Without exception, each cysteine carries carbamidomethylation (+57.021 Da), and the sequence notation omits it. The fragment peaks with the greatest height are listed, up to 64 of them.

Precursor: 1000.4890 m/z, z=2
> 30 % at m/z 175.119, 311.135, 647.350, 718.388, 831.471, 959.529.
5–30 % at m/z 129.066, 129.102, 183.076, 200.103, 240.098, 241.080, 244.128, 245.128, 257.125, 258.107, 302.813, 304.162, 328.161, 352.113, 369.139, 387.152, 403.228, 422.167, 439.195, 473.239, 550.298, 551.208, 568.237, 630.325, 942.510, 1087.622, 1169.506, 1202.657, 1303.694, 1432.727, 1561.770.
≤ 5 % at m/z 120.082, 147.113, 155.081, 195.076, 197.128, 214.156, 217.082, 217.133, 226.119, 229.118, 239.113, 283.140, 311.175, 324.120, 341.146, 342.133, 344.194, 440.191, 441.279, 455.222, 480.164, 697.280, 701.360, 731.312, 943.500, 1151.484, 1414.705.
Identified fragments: 647.350: y5, 311.135: b3, 718.388: y6, 831.471: y7, 959.529: y8, 175.119: y1, 439.195: b4, 1087.622: y9, 328.161: internal AQQ, 240.098: internal QE-18, 258.107: internal QE, 568.237: b5, 1303.694: y11, 1202.657: y10, 1432.727: y12, 304.162: y2, 257.125: internal QQ, 183.076: b2, 1561.770: y13, 630.325: y5-17, 369.139: internal QEE-18, 403.228: y3, 942.510: y8-17, 245.128: internal PF, 387.152: internal QEE, 550.298: y4, 422.167: b4-17, 200.103: internal AQ, 1169.506: b10, 473.239: internal PFVE, 244.128: internal DK, 551.208: b5-17, 1151.484: b10-18, 697.280: b6, 155.081: a2, 120.082: imm F, 701.360: y6-17, 283.140: a3, 344.194: internal PFV, 441.279: internal KQLA, 229.118: internal VE, 217.133: internal PF-28, 217.082: internal TD
Top hit: (pyro)-QAQQEETDKQLAPFVER (prob. 99%)
Mods: cyclisation to pyroglutamate on the N-terminus
Molecular formula: C86H134N24O31
Theoretical neutral mass: 1998.9647 Da
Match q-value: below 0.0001
Protein match: Chaperone protein HtpG (htpG, B4F1Q3)
Protein positions: 499-515
Species: Proteus mirabilis
Order not shown by the fragments: Q1-A2

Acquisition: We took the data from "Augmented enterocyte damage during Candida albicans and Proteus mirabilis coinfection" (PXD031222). Species listed for the study: Candida albicans and Proteus mirabilis HI4320. Sample conditions: strain: HI4320; medium: KBM cell culture medium; treatment: none (unconditioned medium); time: 5 h. Cleavage enzyme: trypsin. Instrument | Q Exactive HF.